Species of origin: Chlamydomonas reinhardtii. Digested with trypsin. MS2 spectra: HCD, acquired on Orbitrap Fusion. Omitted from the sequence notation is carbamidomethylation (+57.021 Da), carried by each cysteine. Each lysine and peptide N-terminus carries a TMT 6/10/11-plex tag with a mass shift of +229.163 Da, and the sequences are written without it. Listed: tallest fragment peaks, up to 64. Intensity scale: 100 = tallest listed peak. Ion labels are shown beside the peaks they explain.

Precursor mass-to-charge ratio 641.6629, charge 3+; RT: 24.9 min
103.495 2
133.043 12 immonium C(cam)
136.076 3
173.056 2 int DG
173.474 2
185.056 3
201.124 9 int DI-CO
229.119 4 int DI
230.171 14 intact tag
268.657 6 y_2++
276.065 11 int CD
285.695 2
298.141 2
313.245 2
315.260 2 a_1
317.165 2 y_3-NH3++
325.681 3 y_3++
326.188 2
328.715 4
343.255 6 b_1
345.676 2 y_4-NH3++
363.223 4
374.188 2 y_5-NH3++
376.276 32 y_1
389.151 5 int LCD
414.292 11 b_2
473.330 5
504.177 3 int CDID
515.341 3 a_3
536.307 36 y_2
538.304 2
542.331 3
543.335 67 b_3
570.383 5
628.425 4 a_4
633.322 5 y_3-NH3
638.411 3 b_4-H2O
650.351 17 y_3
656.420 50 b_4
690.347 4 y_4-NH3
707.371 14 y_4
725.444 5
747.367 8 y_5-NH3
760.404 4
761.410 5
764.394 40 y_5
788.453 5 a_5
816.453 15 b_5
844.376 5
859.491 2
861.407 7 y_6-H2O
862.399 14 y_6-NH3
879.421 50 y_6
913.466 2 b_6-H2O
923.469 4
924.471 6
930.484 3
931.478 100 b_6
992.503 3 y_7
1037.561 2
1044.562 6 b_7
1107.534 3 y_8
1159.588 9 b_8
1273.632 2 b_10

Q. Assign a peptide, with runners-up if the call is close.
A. LAELCDIDGGNCK (almost certain)

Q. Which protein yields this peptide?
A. Pherophorin domain-containing protein (CHLRE_10g451752v5, A0A2K3DB82), residues 172 to 184.

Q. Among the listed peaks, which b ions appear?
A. b1, b2, b3, b4, b5, b6, b7, b8 and b10.